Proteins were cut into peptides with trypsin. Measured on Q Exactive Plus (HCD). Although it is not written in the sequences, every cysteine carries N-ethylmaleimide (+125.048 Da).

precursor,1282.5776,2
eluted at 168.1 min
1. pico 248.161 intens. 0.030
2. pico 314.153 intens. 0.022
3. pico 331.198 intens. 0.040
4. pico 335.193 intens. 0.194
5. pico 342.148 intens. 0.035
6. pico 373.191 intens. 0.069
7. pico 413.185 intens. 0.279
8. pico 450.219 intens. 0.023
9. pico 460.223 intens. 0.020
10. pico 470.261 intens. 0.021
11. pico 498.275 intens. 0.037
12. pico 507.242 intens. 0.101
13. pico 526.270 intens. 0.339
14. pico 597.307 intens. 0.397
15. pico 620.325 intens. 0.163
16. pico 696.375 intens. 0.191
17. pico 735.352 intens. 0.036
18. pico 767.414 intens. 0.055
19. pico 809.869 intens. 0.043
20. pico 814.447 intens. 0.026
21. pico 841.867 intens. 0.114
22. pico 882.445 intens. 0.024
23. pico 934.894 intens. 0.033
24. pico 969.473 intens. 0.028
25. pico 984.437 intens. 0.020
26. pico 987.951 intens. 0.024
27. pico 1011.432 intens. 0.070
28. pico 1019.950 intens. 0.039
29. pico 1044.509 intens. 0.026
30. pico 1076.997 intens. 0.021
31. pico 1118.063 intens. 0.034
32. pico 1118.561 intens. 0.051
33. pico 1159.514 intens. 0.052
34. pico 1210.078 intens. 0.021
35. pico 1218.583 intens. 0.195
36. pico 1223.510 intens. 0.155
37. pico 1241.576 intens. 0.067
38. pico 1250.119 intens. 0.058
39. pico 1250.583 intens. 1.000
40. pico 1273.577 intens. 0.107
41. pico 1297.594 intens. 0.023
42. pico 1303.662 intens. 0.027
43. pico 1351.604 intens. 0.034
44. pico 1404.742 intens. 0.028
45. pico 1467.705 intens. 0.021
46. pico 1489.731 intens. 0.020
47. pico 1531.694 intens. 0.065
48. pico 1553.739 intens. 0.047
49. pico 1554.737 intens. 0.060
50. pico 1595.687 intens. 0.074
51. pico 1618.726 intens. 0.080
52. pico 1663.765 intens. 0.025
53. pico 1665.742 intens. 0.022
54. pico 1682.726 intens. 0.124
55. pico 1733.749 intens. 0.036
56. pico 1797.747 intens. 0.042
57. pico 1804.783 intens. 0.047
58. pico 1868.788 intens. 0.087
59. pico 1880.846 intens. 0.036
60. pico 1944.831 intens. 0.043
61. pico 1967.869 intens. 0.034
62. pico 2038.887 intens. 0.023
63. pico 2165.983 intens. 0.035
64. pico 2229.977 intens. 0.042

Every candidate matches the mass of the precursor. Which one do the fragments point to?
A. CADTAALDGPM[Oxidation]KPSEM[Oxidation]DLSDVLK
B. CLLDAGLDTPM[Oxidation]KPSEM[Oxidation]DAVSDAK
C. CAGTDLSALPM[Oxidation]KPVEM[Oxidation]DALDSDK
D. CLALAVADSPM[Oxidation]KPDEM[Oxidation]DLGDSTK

Answer: D
Ion types: b and y; matched: 0 for A, 1 for B, 0 for C and 30 for D.

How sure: almost certain, 99%
Marked peaks:
  248.161 y2
  314.153 a2
  335.193 y3
  342.148 b2
  373.191 int(PM[Oxidation]K)
  413.185 b3
  450.219 y4
  460.223 int(SPM[Oxidation]K)
  498.275 a4
  507.242 y5
  526.270 b4
  597.307 b5
  620.325 y6
  696.375 b6
  735.352 y7
  767.414 b7
  809.869 y15-CH4SO²⁺
  841.867 y15²⁺
  882.445 b8
  934.894 y17²⁺
  969.473 b9
  984.437 y18²⁺
  987.951 y19-CH4SO²⁺
  1011.432 y9
  1019.950 y19²⁺
  1159.514 y11-CH4SO
  1223.510 y11
  1250.583 prec-CH4SO²⁺
  1273.577 prec-H2O²⁺
  1351.604 y12
  1489.731 b14-CH4SO
  1531.694 y14-CH4SO
  1553.739 b14
  1554.737 b14+i
  1595.687 y14
  1618.726 y15-CH4SO
  1665.742 b15-NH3
  1682.726 y15
  1733.749 y16-CH4SO
  1797.747 y16
  1804.783 y17-CH4SO
  1868.788 y17
  1880.846 b17-CH4SO
  1944.831 b17
  1967.869 y18
  2038.887 y19
  2165.983 b20-CH4SO
  2229.977 b20